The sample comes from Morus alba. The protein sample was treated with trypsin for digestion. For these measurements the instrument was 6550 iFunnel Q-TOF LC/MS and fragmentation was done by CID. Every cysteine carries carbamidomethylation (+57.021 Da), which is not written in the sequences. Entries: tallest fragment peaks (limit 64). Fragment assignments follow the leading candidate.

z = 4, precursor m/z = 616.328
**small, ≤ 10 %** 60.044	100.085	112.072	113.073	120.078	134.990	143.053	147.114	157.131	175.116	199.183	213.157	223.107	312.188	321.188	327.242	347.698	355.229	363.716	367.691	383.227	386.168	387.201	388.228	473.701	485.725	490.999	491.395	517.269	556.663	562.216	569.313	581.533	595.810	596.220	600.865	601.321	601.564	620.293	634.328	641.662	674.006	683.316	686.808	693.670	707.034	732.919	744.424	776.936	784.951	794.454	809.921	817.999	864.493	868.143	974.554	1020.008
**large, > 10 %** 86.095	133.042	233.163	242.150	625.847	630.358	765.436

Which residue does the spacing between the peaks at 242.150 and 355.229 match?
Between the peaks lies a gap of 113.079, matching leucine or isoleucine (L/I), for which the residue mass is 113.084.

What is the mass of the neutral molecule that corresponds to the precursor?
2461.283 Da, calculated as (m/z − 1.00728) × 4.

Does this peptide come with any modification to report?
No, nothing to report.

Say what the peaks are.
175.116 (y(1)+ +R); 312.188 (y(5)++); 347.698 (y(6)++ +A); 765.436 (y(7)+ +A); 383.227 (y(7)++); 864.493 (y(8)+ +V); 569.313 (y(10)++ +CL); 625.847 (y(11)++ +I); 732.919 (y(13)++ +TI); 641.662 (y(17)+++); 242.150 (b(3)+ +GAL); 355.229 (b(4)+ +I); 387.201 (internal-IIC); 60.044 (immonium S); 86.095 (immonium L/I); 133.042 (immonium C(cam))

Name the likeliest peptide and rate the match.
GALIANPNCSTIICLVAATPLHR 0.99